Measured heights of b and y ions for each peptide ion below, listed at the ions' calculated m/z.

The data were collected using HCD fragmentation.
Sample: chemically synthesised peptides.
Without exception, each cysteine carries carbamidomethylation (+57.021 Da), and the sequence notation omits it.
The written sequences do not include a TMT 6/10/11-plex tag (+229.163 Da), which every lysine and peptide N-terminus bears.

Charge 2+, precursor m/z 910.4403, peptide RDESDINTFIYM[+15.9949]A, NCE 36
BEGIN PEAKS
1583.79 = 3 <b11>
1420.73 = 12 <b10>
1307.64 = 24 <b9>
1160.57 = 12 <b8>
1059.53 = 9 <b7>
945.48 = 4 <b6>
865.92 = 2 <b12²⁺>
832.40 = 30 <b5>
792.40 = 14 <b11²⁺>
717.37 = 2 <b4>
710.87 = 52 <b10²⁺>
654.33 = 100 <b9²⁺>
630.34 = 4 <b3>
580.79 = 84 <b8²⁺>
530.27 = 33 <b7²⁺>
513.24 = 1 <y4>
501.30 = 8 <b2>
473.25 = 5 <b6²⁺>
400.15 = 17 <y3>
386.27 = 4 <b1>
237.09 = 28 <y2>
END PEAKS

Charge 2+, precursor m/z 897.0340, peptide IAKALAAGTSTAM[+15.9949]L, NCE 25
BEGIN PEAKS
1514.93 = 7 <b12>
1443.89 = 5 <b11>
1342.85 = 5 <b10>
1255.81 = 7 <b9>
1154.77 = 4 <b8>
1097.74 = 13 <b7>
1026.71 = 12 <b6>
955.67 = 10 <b5>
951.48 = 2 <y10>
838.40 = 4 <y9>
831.49 = 100 <b13²⁺>
771.55 = 3 <b3>
767.36 = 6 <y8>
757.97 = 76 <b12²⁺>
722.45 = 33 <b11²⁺>
696.32 = 5 <y7>
671.93 = 14 <b10²⁺>
639.30 = 2 <y6>
628.41 = 11 <b9²⁺>
577.89 = 2 <b8²⁺>
549.38 = 5 <b7²⁺>
538.25 = 4 <y5>
451.22 = 4 <y4>
414.29 = 3 <b2>
350.17 = 6 <y3>
343.25 = 4 <b1>
279.14 = 15 <y2>
END PEAKS

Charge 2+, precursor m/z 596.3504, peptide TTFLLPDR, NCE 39
BEGIN PEAKS
1017.58 = 12 <b7>
861.48 = 12 <y7>
805.50 = 31 <b5>
760.44 = 7 <y6>
692.42 = 61 <b4>
613.37 = 7 <y5>
579.33 = 42 <b3>
500.28 = 8 <y4>
432.27 = 15 <b2>
387.20 = 18 <y3>
331.22 = 16 <b1>
290.15 = 2 <y2>
175.12 = 100 <y1>
END PEAKS

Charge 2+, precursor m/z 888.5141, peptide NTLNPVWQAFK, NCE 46
BEGIN PEAKS
1104.64 = 1 <y7>
1054.59 = 1 <b7>
908.52 = 6 <y5>
868.51 = 7 <b6>
769.44 = 13 <b5>
722.44 = 8 <y4>
672.39 = 82 <b4>
594.38 = 23 <y3>
558.34 = 41 <b3>
523.34 = 26 <y2>
445.26 = 100 <b2>
376.28 = 41 <y1>
344.21 = 95 <b1>
END PEAKS

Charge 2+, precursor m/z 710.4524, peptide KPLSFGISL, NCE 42
BEGIN PEAKS
1088.69 = 10 <b6>
1031.67 = 3 <b5>
884.60 = 4 <b4>
833.48 = 1 <y8>
797.56 = 4 <b3>
684.48 = 2 <b2>
644.91 = 3 <b8²⁺>
601.39 = 9 <b7²⁺>
587.43 = 43 <b1>
544.85 = 100 <b6²⁺>
516.34 = 37 <b5²⁺>
442.80 = 50 <b4²⁺>
219.13 = 24 <y2>
132.10 = 11 <y1>
END PEAKS